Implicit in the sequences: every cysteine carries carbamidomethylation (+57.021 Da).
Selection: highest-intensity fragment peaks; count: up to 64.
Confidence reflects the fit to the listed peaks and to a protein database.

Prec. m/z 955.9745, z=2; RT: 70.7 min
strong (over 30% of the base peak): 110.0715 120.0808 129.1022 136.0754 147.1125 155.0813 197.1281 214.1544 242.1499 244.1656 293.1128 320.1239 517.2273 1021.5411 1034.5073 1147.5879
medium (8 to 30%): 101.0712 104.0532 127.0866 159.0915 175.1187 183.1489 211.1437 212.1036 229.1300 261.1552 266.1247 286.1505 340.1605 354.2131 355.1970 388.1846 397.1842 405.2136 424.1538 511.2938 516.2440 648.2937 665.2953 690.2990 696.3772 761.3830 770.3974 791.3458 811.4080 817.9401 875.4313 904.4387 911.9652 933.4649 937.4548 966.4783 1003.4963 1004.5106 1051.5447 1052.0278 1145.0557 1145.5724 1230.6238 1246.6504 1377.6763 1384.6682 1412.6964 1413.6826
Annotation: 147.1125 y1+ | 244.1656 y2+ | 770.3974 y6+ | 933.4649 y7+ | 1034.5073 y8+ | 1147.5879 y9+ | 1246.6504 y10+ | 242.1499 b2+ | 405.2136 b3+ | 665.2953 b5+ | 129.1022 y1-H2O+ | 354.2131 y3-H2O+ | 355.1970 y3-NH3+ | 388.1846 b3-NH3+ | 516.2440 b4-H2O+ | 517.2273 b4-NH3+ | 1384.6682 b11-H2O+ | 101.0712 a1+ | 214.1544 a2+ | 266.1247 internal-HQ | 293.1128 internal-YE | 424.1538 internal-YEM | 104.0532 M immonium | 110.0715 H immonium | 120.0808 F immonium | 136.0754 Y immonium
Call: QLYEMVLTYNFHQPK
Posterior probability: 99%
Lower-ranked matches: none
Modifications: none | Molecular formula: C89H131N21O24S | Monoisotopic mass: 1909.9397 Da | Precursor error: -2.7 ppm | Intensity explained: 51% | Backbone bonds with an ion: 9 of 14 | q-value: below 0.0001 | Protein: Tripeptidyl-peptidase 2 (TPP2, P29144) | Residues the ladder does not order: Q1-L2, E4-M5, N10-Q13

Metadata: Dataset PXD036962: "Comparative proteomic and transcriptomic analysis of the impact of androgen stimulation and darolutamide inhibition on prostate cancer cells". Material from Homo sapiens was analysed. Sample details: strain: VCaP; material: prostate cancer cell line. The peptides result from digestion with trypsin. Spectra were acquired by HCD fragmentation; the instrument was Q Exactive Plus.